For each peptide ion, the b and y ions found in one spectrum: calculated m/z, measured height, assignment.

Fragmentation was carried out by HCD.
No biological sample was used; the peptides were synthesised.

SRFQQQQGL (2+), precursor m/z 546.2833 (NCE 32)
132.102, 39 = y1+
189.123, 56 = y2+
244.140, 30 = b2+
260.137, 7 = b4++
317.182, 15 = y3+
324.167, 39 = b5++
388.196, 20 = b6++
391.209, 19 = b3+
445.241, 2 = y4+
452.225, 13 = b7++
480.736, 18 = b8++
519.267, 98 = b4+
647.326, 100 = b5+
775.385, 99 = b6+
903.443, 51 = b7+
960.465, 24 = b8+

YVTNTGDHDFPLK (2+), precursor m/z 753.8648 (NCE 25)
147.113, 10 = y1+
263.139, 25 = b2+
357.250, 23 = y3+
364.187, 6 = b3+
504.318, 20 = y4+
572.275, 10 = y10++
579.277, 4 = b5+
619.345, 4 = y5+
622.799, 100 = y11++
672.333, 13 = y12++
756.404, 7 = y6+
871.431, 1 = y7+
888.385, 4 = b8+
928.452, 23 = y8+
1003.412, 14 = b9+
1029.500, 14 = y9+
1143.543, 17 = y10+
1150.480, 20 = b10+
1244.591, 45 = y11+
1360.617, 8 = b12+

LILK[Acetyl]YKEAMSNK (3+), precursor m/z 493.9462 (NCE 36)
147.113, 37 = y1+
227.175, 47 = b2+
261.156, 37 = y2+
348.188, 52 = y3+
404.205, 3 = y7++
479.228, 28 = y4+
485.737, 6 = y8++
550.265, 42 = y5+
570.790, 70 = y9++
627.332, 81 = y10++
679.308, 49 = y6+
683.874, 8 = y11++
807.403, 52 = y7+
970.466, 100 = y8+
1140.572, 22 = y9+

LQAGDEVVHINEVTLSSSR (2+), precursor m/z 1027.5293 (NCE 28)
713.346, 20 = b7+
812.415, 20 = b8+
906.958, 60 = y17++
949.474, 40 = b9+
992.501, 60 = y9+
1062.558, 40 = b10+
1105.585, 40 = y10+
1242.644, 100 = y11+
1341.712, 60 = y12+

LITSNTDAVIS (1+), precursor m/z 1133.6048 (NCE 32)
227.175, 68 = b2+
328.223, 53 = b3+
415.255, 11 = b4+
529.298, 24 = b5+
630.346, 39 = b6+
745.373, 60 = b7+
816.410, 100 = b8+
915.478, 58 = b9+
1028.562, 7 = b10+

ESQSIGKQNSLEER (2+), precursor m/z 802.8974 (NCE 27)
175.119, 11 = y1+
217.082, 2 = b2+
304.162, 24 = y2+
345.140, 6 = b3+
432.173, 16 = b4+
433.204, 6 = y3+
502.262, 2 = y8++
530.773, 8 = y9++
545.257, 5 = b5+
546.288, 5 = y4+
587.315, 10 = y10++
630.831, 21 = y11++
633.320, 8 = y5+
694.860, 16 = y12++
730.373, 3 = b7+
738.376, 27 = y13++
747.363, 17 = y6+
858.432, 10 = b8+
875.422, 36 = y7+
972.474, 2 = b9+
1003.517, 16 = y8+
1060.538, 100 = y9+
1172.591, 2 = b11+
1173.622, 17 = y10+
1260.654, 17 = y11+
1301.633, 6 = b12+
1430.676, 5 = b13+

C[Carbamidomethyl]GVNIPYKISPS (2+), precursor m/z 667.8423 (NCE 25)
203.103, 63 = y2+
218.059, 9 = b2+
290.135, 15 = y3+
317.128, 24 = b3+
431.171, 22 = b4+
531.314, 4 = y5+
544.255, 42 = b5+
559.316, 5 = y10++
566.795, 8 = b10++
615.321, 18 = b11++
791.430, 100 = y7+
904.514, 9 = y8+
1018.557, 23 = y9+
1045.550, 17 = b9+
1132.582, 48 = b10+

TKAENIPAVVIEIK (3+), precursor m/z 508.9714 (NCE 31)
147.113, 11 = y1+
260.197, 28 = y2+
272.640, 2 = b5++
301.200, 5 = y5++
329.182, 2 = b6++
350.734, 3 = y6++
377.708, 15 = b7++
389.239, 13 = y3+
413.227, 4 = b8++
434.779, 70 = y8++
462.761, 2 = b9++
502.324, 45 = y4+
512.295, 7 = b10++
544.273, 39 = b5+
601.392, 67 = y5+
657.357, 100 = b6+
700.460, 59 = y6+
754.409, 2 = b7+
771.497, 39 = y7+
825.446, 44 = b8+
868.550, 27 = y8+
924.515, 11 = b9+
1023.583, 1 = b10+